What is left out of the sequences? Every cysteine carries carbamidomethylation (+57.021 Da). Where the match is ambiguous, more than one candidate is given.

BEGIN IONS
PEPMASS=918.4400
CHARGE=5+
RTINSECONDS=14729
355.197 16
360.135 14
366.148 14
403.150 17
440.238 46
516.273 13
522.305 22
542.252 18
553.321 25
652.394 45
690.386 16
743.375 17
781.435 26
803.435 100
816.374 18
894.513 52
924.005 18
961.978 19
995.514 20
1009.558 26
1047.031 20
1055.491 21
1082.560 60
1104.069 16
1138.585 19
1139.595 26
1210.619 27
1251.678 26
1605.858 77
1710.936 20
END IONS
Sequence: MFSEADACELWIDEKEQWLNN(+0.98)MQIPEKLEDLEVIQHR (toss-up, 55%); MFSEADACELWIDEKEQWLN(+0.98)NMQIPEKLEDLEVIQHR (long shot, 20%); MFSEADACELWIDEKEQWLNNMQ(+0.98)IPEKLEDLEVIQHR (long shot, 5%)
The peaks do not settle the modification site.
Species: Homo sapiens; Measured neutral mass: 4587.164 Da
Identified fragments for the leading candidate:
  803.44 y13++
  1605.86 y13
  894.51 y7
  440.24 y3
  652.39 y5
  1251.68 y10
  781.44 y6
  1139.60 y9 iso1
  553.32 y4
  1047.03 y17++
  1138.59 y9
  924.01 y15++
  355.20 int PEK
  690.39 y11++
  1104.07 y18++
  366.15 b3

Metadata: Sample from Homo sapiens. The sample: material: colon mucosa biopsy (sigmoid); clinical group: healthy control; method: nanoLC C18, Q Exactive Plus, positive DDA, label-free. Enzyme: trypsin. Which fragmentation method? HCD.